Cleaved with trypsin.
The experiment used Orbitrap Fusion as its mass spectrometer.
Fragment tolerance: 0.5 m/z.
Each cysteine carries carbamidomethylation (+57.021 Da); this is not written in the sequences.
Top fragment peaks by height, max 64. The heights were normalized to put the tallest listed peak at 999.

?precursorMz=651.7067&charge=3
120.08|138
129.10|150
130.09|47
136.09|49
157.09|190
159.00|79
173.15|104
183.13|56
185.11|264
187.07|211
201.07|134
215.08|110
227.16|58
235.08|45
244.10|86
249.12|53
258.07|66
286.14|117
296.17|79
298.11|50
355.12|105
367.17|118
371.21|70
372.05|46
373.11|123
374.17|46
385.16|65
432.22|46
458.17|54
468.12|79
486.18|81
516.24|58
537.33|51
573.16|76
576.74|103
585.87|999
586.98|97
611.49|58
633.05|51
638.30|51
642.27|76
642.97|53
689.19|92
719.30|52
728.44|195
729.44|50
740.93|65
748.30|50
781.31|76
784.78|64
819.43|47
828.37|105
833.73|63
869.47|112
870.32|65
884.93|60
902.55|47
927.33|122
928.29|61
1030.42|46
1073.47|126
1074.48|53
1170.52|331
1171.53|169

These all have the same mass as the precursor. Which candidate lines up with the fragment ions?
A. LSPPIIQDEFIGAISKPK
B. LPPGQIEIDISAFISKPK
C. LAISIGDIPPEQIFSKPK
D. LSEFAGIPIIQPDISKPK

C; LAISIGDIPPEQIFSKPK. Matched b and y fragment ions: 7 for A, 4 for B, 16 for C and 6 for D.

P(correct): 99%
Peak annotations:
* 120.08 = imm. F
* 129.10 = y1-H2O+
* 157.09 = a2+
* 185.11 = b2+
* 227.16 = y2-NH3+
* 244.10 = y2+
* 298.11 = b3+
* 355.12 = y3-NH3+
* 367.17 = b4-H2O+
* 385.16 = b4+
* 486.18 = y13+++
* 576.74 = y10-H2O++
* 585.87 = y10++
* 728.44 = y13++
* 784.78 = y14++
* 828.37 = y15++
* 884.93 = y16++
* 1073.47 = y9+
* 1074.48 = y9+ M+1
* 1170.52 = y10+
* 1171.53 = y10+ M+1